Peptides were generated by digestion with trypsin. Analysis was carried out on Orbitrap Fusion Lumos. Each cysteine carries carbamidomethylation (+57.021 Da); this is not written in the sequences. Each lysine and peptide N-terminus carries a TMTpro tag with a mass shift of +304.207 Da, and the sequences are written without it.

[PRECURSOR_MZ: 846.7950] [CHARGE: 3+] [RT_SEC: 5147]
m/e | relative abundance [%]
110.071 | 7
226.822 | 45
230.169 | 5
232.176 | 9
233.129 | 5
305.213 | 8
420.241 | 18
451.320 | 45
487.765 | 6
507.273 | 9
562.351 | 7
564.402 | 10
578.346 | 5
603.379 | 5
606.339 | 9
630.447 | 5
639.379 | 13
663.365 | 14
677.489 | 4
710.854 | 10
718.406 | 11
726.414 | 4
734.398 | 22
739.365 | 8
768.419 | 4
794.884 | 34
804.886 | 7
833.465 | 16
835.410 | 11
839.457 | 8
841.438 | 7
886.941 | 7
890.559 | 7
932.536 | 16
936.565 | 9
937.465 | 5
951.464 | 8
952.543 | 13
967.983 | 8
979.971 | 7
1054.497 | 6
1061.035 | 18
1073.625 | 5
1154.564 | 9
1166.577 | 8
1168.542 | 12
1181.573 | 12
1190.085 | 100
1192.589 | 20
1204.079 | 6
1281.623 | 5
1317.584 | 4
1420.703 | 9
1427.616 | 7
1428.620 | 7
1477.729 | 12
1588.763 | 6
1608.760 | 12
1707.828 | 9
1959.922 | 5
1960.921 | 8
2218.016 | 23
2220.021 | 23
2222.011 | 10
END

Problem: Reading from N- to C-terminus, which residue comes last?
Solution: That is lysine (K).

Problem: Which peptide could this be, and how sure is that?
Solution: EASAGN[+0.9840]FADLLAHSDGLIK (confidence 0.95)

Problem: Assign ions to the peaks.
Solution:
| m/z | ion |
|---|---|
| 110.071 | imm H |
| 305.213 | cleaved tag |
| 451.320 | y1 |
| 564.402 | y2 |
| 663.365 | b4 |
| 677.489 | y3 |
| 835.410 | b6 |
| 936.565 | y6 |
| 1073.625 | y7 |
| 1168.542 | b9 |
| 1281.623 | b10 |

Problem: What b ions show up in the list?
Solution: b4, b6, b9 and b10.